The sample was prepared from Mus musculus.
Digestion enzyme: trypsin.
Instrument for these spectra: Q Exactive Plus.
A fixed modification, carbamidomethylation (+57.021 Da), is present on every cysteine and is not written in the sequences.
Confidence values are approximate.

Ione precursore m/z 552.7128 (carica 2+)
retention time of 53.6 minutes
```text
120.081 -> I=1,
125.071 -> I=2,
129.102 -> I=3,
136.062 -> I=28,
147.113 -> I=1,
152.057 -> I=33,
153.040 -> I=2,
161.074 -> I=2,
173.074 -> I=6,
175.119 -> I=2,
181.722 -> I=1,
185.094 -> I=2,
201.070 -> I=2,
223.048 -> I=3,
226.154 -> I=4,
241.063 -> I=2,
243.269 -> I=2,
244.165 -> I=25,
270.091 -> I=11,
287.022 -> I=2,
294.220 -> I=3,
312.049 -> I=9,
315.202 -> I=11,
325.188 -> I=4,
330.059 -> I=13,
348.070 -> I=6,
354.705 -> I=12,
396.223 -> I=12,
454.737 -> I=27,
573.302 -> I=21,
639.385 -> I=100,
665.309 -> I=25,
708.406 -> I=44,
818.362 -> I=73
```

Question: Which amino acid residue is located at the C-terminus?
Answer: Lysine [K].

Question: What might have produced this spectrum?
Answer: S(+79.97)MS(+79.97)PNLAPK (0.99)

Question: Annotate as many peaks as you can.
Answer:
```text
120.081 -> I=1 none,
125.071 -> I=2 none,
129.102 -> I=3 y1-H2O,
136.062 -> I=28 none,
147.113 -> I=1 y1,
152.057 -> I=33 none,
153.040 -> I=2 none,
161.074 -> I=2 none,
173.074 -> I=6 none,
175.119 -> I=2 none,
181.722 -> I=1 none,
185.094 -> I=2 none,
201.070 -> I=2 b2-H3PO4,
223.048 -> I=3 none,
226.154 -> I=4 y2-H2O,
241.063 -> I=2 none,
243.269 -> I=2 none,
244.165 -> I=25 y2,
270.091 -> I=11 none,
287.022 -> I=2 none,
294.220 -> I=3 none,
312.049 -> I=9 none,
315.202 -> I=11 y3,
325.188 -> I=4 int. PNL,
330.059 -> I=13 none,
348.070 -> I=6 none,
354.705 -> I=12 y7-H3PO4++,
396.223 -> I=12 int. PNLA,
454.737 -> I=27 none,
573.302 -> I=21 none,
639.385 -> I=100 y6,
665.309 -> I=25 none,
708.406 -> I=44 y7-H3PO4,
818.362 -> I=73 none
```